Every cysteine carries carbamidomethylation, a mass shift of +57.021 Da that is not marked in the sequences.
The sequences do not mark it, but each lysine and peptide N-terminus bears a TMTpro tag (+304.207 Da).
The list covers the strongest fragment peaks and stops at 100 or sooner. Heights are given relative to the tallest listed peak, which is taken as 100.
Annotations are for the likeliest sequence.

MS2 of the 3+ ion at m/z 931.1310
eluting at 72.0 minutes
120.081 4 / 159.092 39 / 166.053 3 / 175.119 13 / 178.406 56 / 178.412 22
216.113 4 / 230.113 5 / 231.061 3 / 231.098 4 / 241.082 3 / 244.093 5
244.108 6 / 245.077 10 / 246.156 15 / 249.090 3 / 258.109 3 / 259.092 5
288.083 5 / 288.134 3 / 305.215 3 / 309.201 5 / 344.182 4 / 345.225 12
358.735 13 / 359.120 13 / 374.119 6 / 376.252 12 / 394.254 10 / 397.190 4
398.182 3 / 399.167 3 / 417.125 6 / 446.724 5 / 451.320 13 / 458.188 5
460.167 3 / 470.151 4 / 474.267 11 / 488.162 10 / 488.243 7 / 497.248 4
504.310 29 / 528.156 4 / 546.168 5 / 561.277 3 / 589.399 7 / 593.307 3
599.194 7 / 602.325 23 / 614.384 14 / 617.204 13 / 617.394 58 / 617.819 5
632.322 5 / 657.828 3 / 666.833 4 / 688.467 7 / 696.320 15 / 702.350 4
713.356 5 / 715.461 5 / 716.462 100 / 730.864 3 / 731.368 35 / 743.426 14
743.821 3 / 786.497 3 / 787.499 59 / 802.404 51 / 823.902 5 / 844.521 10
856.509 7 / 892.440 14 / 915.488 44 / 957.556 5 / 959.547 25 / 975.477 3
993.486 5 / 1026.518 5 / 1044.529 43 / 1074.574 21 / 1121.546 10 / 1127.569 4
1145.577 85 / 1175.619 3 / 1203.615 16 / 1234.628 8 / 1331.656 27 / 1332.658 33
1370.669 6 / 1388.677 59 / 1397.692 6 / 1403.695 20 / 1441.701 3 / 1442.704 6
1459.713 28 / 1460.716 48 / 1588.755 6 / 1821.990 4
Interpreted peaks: 159.092 is imm W; 175.119 is y1+; 216.113 is int. GW-CO; 230.113 is int. EQ-CO; 231.061 is int. DD; 231.098 is int. TE; 241.082 is int. EE-H2O; 244.093 is int. AGD; 244.108 is int. GW; 245.077 is int. DE; 246.156 is y2+; 258.109 is int. EQ; 259.092 is int. EE; 288.083 is int. GDD; 288.134 is int. WT; 305.215 is cleaved tag; 344.182 is int. TEL; 345.225 is y3+; 359.120 is int. AGDD; 374.119 is int. DEE; 376.252 is b1+; 417.125 is int. GDDE; 458.188 is int. AEQE; 474.267 is y4+; 504.310 is b2+; 589.399 is a3+; 602.325 is y5+; 617.394 is b3+; 688.467 is a4+; 713.356 is y6-H2O+; 716.462 is b4+; 731.368 is y6+; 787.499 is b5+; 802.404 is y7+; 844.521 is b6+; 915.488 is y8+; 959.547 is b7+; 1026.518 is y9-H2O+; 1044.529 is y9+; 1074.574 is b8+; 1127.569 is y10-H2O+; 1145.577 is y10+; 1175.619 is a9+; 1203.615 is b9+; 1331.656 is y11+; 1332.658 is b10+; 1370.669 is y12-H2O+; 1388.677 is y12+; 1403.695 is b11+; 1441.701 is y13-H2O+; 1442.704 is b12-H2O+; 1459.713 is y13+; 1460.716 is b12+; 1588.755 is y14+
Top candidate: AQLVAGDDEEAGWTELAEQEVAR, high, 99%
Formula: C113[13C]7H188N30[15N]2O44 | Theoretical neutral mass: 2790.3633 Da | Error: +2.8 ppm | Explained intensity: 75% | Protein: BLOC-2 complex member HPS6 (HPS6, Q86YV9) | Species: Homo sapiens | Observed mass: 2790.371 Da

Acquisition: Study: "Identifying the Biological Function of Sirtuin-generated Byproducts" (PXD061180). Derived from Homo sapiens. Sample details: strain: HCT116; material: cell lysate; extract: soluble fraction after 48-58 °C heat gradient; multiplexed treatments: water control, O-acetyl-ADP-ribose, ADP-ribose, nicotinamide, NAD, AMP (1 mM each). Proteins were subjected to digestion with trypsin. Mass spectrometer: Orbitrap Fusion Lumos. Fragmentation method: HCD.